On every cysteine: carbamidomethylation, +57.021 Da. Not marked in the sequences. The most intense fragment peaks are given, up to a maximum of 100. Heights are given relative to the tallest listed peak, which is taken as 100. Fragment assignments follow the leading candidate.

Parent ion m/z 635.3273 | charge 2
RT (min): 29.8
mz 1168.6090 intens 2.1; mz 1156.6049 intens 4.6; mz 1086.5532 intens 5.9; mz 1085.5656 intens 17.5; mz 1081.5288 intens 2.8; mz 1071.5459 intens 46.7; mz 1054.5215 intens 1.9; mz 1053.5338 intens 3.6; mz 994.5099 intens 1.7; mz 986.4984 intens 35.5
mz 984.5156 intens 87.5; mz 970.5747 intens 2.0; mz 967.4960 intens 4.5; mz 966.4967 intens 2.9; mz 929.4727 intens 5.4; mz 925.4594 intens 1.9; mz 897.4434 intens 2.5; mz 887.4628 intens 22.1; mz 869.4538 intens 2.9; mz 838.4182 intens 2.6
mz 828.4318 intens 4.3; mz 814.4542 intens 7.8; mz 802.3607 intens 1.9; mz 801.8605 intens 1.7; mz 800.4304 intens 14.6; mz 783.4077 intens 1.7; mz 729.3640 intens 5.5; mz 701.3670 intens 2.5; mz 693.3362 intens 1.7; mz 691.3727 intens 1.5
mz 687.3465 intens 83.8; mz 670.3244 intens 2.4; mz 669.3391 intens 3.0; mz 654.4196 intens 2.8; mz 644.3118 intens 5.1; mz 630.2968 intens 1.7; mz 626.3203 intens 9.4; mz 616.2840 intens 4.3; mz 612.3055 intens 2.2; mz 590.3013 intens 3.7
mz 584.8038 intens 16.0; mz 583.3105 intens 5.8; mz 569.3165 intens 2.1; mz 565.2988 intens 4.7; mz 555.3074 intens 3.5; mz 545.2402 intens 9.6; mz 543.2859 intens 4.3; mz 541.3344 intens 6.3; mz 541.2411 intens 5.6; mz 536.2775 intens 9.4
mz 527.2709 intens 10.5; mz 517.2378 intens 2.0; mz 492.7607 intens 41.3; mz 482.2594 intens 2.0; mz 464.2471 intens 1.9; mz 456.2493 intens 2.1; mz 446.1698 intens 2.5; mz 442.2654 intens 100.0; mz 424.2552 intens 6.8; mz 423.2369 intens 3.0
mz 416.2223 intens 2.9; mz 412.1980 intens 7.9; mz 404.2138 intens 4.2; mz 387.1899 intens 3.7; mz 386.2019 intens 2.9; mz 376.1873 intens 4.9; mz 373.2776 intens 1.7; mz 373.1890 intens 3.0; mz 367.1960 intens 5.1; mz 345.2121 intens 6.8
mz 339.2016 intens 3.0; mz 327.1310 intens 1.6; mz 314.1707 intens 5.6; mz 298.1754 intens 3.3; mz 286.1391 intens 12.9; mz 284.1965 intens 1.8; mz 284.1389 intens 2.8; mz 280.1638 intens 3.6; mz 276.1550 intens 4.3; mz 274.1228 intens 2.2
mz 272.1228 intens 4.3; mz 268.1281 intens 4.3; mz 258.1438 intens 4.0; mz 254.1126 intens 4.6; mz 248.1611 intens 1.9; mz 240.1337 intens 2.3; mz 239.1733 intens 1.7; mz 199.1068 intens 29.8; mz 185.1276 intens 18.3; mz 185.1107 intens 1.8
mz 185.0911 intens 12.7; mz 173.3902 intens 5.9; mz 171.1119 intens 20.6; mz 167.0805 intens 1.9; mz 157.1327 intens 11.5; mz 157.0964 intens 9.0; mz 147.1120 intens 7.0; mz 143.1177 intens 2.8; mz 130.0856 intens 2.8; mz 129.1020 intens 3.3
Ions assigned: 147.1120 y1 +K, 276.1550 y2 +E, 404.2138 y3 +Q, 687.3465 y5 +PW, 800.4304 y6 +L, 887.4628 y7 +S, 984.5156 y8 +P, 492.7607 y8(2+), 1071.5459 y9 +S, 536.2775 y9(2+), 1168.6090 y10 +P, 584.8038 y10(2+), 199.1068 b2 +TP, 286.1391 b3 +S, 583.3105 b6 +PSL, 994.5099 b9 +PWQ, 129.1020 y1-H2O, 130.0856 y1-NH3, 386.2019 y3-H2O, 387.1899 y3-NH3, 669.3391 y5-H2O, 670.3244 y5-NH3, 783.4077 y6-NH3, 869.4538 y7-H2O, 966.4967 y8-H2O, 967.4960 y8-NH3, 1053.5338 y9-H2O, 1054.5215 y9-NH3, 527.2709 y9-H2O(2+), 268.1281 b3-H2O, 565.2988 b6-H2O, 171.1119 a2, 258.1438 a3, 626.3203 parent-H2O(2+), 157.0964 internal PS-CO, 167.0805 internal PS-H2O, 185.0911 internal PS, 254.1126 internal SPS-H2O, 272.1228 internal SPS, 280.1638 internal PSL-H2O, 284.1389 internal PW, 298.1754 internal PSL, 412.1980 internal PWQ, 482.2594 internal PSPSL, 541.2411 internal PWQE
Best candidate: TPSPSLPWQEK
Probability correct: 99%
Other contenders: none in contention
PTMs: none
Precursor error: -0.0 ppm
Share of listed intensity explained: 60%
Backbone bonds with an ion: 9 of 10
From protein: Molybdopterin synthase catalytic subunit 1 (moaE1, A0A0D8FUN6)
Residues: 3-13
Measured neutral mass: 1268.640 Da
Specificity: one end was not made by the enzyme
Order not fixed by the main ion series: P7-W8

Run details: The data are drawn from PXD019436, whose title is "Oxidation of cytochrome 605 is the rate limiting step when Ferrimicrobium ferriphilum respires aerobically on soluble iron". Taxonomy: Ferrimicrobium acidiphilum DSM 19497. Sample details: run type: fraction series; strain: DSM 19497; material: cells; fraction: basic reverse phase fraction 09. The peptides come from proteins digested with trypsin. The peptide ions were fragmented by HCD; the mass spectrometer was Orbitrap Fusion.